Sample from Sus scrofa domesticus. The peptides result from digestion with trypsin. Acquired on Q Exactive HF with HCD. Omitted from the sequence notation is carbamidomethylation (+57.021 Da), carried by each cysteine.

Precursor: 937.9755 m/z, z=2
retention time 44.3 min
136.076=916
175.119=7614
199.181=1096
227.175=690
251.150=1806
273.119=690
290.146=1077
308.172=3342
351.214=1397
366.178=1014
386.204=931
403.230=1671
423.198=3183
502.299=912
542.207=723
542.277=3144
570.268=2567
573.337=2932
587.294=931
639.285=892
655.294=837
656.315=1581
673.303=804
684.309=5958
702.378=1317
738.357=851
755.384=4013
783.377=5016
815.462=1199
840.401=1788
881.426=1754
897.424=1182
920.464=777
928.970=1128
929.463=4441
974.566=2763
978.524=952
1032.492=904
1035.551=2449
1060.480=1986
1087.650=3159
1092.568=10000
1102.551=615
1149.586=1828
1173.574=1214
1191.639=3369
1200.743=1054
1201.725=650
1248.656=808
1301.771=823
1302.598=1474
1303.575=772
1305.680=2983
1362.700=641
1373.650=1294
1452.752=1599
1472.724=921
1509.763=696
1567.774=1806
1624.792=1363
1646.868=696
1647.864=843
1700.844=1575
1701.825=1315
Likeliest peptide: unknown
Observed mass: 1873.936 Da